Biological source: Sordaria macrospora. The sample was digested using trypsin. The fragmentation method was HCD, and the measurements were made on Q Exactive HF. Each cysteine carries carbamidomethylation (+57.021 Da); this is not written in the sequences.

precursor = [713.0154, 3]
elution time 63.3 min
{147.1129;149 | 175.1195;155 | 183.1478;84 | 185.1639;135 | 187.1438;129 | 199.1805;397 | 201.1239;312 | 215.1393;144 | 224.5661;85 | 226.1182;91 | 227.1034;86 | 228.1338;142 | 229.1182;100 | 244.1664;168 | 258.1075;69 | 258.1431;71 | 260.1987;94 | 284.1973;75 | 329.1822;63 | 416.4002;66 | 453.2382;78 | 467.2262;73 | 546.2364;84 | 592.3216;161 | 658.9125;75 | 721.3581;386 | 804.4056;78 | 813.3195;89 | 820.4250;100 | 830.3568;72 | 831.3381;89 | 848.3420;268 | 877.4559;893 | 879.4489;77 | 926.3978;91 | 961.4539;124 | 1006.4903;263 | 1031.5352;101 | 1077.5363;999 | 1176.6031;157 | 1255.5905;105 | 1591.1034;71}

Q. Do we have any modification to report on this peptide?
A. Affirmative: oxidation on M5.

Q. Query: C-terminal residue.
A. R, that is, arginine.

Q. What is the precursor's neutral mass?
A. That works out to 2136.024 Da: (m/z − 1.00728) × 3.

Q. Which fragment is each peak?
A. 175.1195 is y1 | 201.1239 is int(VE-CO) | 228.1338 is int(NL) | 229.1182 is int(VE) | 258.1075 is int(AEG) | 284.1973 is int(LVA) | 329.1822 is b4 | 592.3216 is y5 | 721.3581 is y6 | 820.4250 is y7 | 830.3568 is b9-H2O | 831.3381 is b9-NH3 | 877.4559 is y8 | 961.4539 is b10 | 1006.4903 is y9 | 1077.5363 is y10 | 1176.6031 is y11

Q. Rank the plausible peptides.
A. GTGLM(ox)SGNNLVAEGVENFGVR
Conf.: 0.99

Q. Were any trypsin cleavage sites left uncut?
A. No.

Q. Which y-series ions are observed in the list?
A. y1, y5, y6, y7, y8, y9, y10 and y11.